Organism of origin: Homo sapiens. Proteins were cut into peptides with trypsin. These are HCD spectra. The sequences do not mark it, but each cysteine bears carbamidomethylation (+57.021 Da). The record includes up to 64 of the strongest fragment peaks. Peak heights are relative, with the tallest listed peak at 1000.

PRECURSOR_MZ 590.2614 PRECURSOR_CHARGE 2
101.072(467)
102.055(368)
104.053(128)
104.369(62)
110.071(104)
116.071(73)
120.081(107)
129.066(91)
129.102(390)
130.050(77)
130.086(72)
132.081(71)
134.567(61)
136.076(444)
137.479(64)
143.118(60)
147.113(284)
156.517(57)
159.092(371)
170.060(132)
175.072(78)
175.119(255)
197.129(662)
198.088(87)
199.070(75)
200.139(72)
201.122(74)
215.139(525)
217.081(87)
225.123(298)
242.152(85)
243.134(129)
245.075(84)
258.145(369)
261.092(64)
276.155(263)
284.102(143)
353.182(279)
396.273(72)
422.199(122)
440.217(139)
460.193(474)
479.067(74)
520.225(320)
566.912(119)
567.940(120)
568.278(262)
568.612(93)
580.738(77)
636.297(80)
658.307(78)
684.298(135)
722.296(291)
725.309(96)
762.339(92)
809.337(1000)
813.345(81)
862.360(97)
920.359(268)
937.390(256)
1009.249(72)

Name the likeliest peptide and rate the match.
ELQSMADQ(+0.98)EK, probability 90%

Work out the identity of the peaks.
809.337 y7+; 215.139 a2+; 460.193 y8-H2O++; 101.072 imm(Q); 129.102 y1-H2O+; 258.145 y2-H2O+; 102.055 a1+; 520.225 y4+; 225.123 b2-H2O+; 722.296 y6+; 147.113 y1+; 353.182 b3-H2O+; 920.359 y8-NH3+; 276.155 y2+; 937.390 y8+; 440.217 b4-H2O+; 243.134 b2+; 104.053 imm(M); 217.081 int(DQ(+0.98)-CO); 242.152 int(LQ); 245.075 int(DQ(+0.98)); 130.086 y1-NH3+